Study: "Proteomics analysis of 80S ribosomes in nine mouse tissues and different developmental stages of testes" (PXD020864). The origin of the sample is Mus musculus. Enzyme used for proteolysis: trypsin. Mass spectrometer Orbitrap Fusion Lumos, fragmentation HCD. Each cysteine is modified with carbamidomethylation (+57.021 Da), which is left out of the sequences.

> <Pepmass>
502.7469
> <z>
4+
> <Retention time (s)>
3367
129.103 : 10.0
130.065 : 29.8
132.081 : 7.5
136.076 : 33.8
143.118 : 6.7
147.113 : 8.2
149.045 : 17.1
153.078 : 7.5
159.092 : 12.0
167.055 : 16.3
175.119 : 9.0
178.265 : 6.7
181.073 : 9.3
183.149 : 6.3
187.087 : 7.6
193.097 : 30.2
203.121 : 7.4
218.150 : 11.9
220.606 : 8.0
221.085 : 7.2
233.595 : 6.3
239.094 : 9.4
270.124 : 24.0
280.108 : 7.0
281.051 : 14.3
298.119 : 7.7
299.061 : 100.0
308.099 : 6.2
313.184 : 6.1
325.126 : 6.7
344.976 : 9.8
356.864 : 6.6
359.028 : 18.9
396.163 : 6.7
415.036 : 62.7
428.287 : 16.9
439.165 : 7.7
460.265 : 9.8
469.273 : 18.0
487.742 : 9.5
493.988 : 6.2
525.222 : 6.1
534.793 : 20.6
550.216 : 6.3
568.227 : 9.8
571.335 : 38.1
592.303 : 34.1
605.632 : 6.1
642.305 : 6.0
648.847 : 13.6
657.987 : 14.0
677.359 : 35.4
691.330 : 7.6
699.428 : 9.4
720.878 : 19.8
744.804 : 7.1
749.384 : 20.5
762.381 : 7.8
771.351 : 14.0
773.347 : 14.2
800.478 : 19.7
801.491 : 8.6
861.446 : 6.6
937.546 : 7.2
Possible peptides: {"[+43.0058]-HGSWGSGLDMHTKPWIR": "85%"}
Modified residues: carbamylation on the N-terminus
Monoisotopic mass: 2006.9533 Da
Share of listed intensity explained: 34%
Bond coverage: 13 of 16
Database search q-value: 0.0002
Species: Mus musculus
Observed mass: 2006.958 Da
Fragment ions:
y1: 175.119
y4: 571.335
y5: 699.428
y6: 800.478
y7: 937.546
y7 2+: 469.273
y7 3+: 313.184
y8 2+: 534.793
y8 3+: 356.864
y9 2+: 592.303
y10 2+: 648.847
y11 2+: 677.359
y12 2+: 720.878
y13 2+: 749.384
b1: 181.073
b3: 325.126
b5: 568.227
y7-H2O 2+: 460.265
b5-H2O: 550.216
a1: 153.078
imm W: 159.092